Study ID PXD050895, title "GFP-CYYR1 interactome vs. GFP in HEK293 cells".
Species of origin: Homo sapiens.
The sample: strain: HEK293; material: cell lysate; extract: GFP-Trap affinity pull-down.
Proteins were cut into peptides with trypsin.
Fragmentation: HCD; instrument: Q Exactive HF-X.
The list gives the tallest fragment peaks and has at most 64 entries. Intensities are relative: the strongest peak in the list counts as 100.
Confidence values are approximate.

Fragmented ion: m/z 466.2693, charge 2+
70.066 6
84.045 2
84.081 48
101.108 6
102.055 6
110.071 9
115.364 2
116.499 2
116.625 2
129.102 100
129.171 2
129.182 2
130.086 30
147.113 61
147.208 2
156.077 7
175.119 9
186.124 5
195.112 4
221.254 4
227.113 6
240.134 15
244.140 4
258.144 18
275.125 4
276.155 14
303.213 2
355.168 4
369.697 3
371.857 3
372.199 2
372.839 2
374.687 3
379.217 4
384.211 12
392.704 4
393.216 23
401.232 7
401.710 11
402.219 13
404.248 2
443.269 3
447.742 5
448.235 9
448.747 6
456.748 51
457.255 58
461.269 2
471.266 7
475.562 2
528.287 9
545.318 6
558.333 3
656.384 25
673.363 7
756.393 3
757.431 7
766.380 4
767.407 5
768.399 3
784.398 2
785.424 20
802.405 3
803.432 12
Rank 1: SRQVGKEK
Estimated confidence: almost certain, 99%
Modified residues: none; Molecular formula: C38H70N14O13; Error: -0.7 ppm; Bond coverage: 6 of 7; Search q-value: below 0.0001; Measured neutral mass: 930.524 Da; Residues whose order the peaks leave open: S1-R2
Assigned peaks:
129.102  y1-H2O
147.113  y1
84.081  K-NH3 immonium
130.086  y1-NH3
656.384  b6
393.216  b7^2+
785.424  b7
258.144  y2-H2O
276.155  y2
384.211  b7-H2O^2+
528.287  b5
471.266  b4
757.431  a7
102.055  E immonium
101.108  K immonium
227.113  b2-NH3
244.140  b2
355.168  b3-NH3
443.269  a4
768.399  b7-NH3
84.045  E-H2O immonium
372.199  b3
461.269  y4
404.248  y3